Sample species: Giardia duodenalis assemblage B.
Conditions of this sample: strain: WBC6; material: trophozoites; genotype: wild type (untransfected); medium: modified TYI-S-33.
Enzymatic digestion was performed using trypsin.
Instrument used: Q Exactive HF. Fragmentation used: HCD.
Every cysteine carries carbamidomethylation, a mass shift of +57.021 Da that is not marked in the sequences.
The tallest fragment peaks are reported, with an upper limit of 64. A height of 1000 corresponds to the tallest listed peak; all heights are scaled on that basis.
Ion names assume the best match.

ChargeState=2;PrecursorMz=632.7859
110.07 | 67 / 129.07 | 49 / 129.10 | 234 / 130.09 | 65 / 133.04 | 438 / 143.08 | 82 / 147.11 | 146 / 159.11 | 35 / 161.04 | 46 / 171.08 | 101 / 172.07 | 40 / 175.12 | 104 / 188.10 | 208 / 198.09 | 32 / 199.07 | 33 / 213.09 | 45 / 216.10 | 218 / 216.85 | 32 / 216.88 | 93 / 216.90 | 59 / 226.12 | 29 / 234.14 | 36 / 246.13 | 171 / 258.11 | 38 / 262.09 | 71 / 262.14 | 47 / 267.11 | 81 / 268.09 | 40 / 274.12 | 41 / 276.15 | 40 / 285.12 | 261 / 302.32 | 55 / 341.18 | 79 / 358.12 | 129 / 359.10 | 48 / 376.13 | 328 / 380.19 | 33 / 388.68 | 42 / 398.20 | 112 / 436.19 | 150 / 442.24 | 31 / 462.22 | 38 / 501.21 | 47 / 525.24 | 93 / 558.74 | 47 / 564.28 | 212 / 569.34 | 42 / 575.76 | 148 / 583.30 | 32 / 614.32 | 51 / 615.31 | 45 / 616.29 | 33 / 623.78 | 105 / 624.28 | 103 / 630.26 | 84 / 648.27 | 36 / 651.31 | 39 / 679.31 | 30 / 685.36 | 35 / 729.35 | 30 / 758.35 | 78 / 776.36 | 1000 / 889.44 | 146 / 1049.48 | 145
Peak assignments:
- y1 +K, 147.11
- y2 +E, 276.15
- y3 +C, 436.19
- y4 +K, 564.28
- y5 +D, 679.31
- y6 +P, 776.36
- y6²⁺, 388.68
- y7 +I, 889.44
- y8 +C, 1049.48
- y8²⁺, 525.24
- y9²⁺ +T, 575.76
- b2 +NT, 216.10
- b3 +C, 376.13
- y1-H2O, 129.10
- y1-NH3, 130.09
- y6-H2O, 758.35
- b2-H2O, 198.09
- b2-NH3, 199.07
- b3-H2O, 358.12
- b3-NH3, 359.10
- a2, 188.10
- p-H2O²⁺, 623.78
- p-NH3²⁺, 624.28
- int PD, 213.09
- int CI-CO, 246.13
- int TC, 262.09
- int CI, 274.12
- int PDK, 341.18
- int PDKC, 501.21
- int PDKCE, 630.26
- C(cam) immonium, 133.04
Proposed sequence: NTCIPDKCEK
Probability: 99%
Alternative assignments: none in contention
Share of listed intensity explained: 71% | Bonds covered: 9 of 9 | Order taken from the database: none